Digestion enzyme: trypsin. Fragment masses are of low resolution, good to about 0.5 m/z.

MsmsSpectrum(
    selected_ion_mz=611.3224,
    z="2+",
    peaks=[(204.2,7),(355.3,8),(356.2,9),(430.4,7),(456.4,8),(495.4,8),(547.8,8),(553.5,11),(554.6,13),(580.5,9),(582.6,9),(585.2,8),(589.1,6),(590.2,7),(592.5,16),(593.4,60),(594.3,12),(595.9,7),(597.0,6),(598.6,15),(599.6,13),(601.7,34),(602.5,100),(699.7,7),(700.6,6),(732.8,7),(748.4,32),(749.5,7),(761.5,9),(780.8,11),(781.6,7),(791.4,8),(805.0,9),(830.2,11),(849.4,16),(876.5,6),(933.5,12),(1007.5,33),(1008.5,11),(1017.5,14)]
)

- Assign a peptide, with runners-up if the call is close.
  LTGTTPEDFIK
ID confidence: very strong

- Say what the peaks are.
  - b4-H2O, 355.3
- b5-H2O, 456.4
- y9-H2O^2, 495.4
- b6-H2O, 553.5
- parent-H2O^2, 602.5
- y6, 748.4
- y6+i, 749.5
- y7, 849.4
- y8-NH3, 933.5
- y9, 1007.5
- y9+i, 1008.5

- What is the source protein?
  Neural-cadherin (CGI_10014372, K1Q7G7), residues 1232 to 1242; the same sequence is also encoded elsewhere (other genes: 1).

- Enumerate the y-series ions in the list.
  y6, y7 and y9.

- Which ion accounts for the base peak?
  It is parent-H2O^2 at m/z 602.5: the whole peptide after loss of water.

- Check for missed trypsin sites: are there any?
  Missed sites: 0.